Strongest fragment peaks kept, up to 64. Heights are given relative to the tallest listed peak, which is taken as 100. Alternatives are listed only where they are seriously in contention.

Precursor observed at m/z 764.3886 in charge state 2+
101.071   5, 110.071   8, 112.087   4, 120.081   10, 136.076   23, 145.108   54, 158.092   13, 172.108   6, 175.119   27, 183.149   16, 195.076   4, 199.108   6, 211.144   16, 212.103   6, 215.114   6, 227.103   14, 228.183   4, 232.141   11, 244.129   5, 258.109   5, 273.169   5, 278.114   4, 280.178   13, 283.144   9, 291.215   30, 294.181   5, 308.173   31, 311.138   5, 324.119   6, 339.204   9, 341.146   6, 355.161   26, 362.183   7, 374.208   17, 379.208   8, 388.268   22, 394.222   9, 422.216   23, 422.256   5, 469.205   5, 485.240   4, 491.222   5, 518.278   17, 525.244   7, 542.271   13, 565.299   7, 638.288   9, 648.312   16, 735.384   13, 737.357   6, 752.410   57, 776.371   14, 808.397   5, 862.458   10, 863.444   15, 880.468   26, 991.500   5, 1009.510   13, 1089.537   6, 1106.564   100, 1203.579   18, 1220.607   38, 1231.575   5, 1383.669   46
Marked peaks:
- imm Q, 101.07
- imm R-NH3, 112.09
- imm F, 120.08
- imm Y, 136.08
- whole tag, 145.11
- y1-NH3, 158.09
- y1, 175.12
- internal PI-CO, 183.15
- internal PE-CO, 199.11
- internal PI, 211.14
- internal NP, 212.10
- y2-NH3, 215.11
- internal PE, 227.10
- y2, 232.14
- internal EQ, 258.11
- a1, 280.18
- internal YF-CO, 283.14
- b1, 308.17
- internal YF, 311.14
- internal QPI, 339.20
- internal NPE, 341.15
- internal PEQ, 355.16
- y3-NH3, 362.18
- internal PIY, 374.21
- y3, 379.21
- a2, 394.22
- b2, 422.22
- internal NPEQ, 469.21
- y4-NH3, 525.24
- y4, 542.27
- internal PEQPI, 565.30
- b4, 648.31
- y6-NH3, 735.38
- y6, 752.41
- b5, 776.37
- y7-NH3, 863.44
- y7, 880.47
- y8-H2O, 991.50
- y8, 1009.51
- y9-NH3, 1089.54
- y9, 1106.56
- y10-NH3, 1203.58
- y10, 1220.61
Candidate sequences:
1. [iTRAQ4plex]-YNPEQPIYFGR (confident)
Modified residues: an iTRAQ 4-plex tag on the N-terminus
Precursor mass error: -0.9 ppm
Bond coverage: 9 of 10
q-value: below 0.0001
Protein: Glycoprotein-N-acetylgalactosamine 3-beta-galactosyltransferase 1 (C1galt1, Q9JJ06)
Measured neutral mass: 1526.763 Da
Order not shown by the fragments: P6-I7

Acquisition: Organism(s): Mus musculus. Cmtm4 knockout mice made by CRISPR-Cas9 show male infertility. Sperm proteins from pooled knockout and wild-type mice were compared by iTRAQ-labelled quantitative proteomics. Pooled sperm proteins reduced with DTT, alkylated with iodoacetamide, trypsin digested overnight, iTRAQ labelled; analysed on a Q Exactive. Protease used: trypsin. Mass spectrometer: Q Exactive.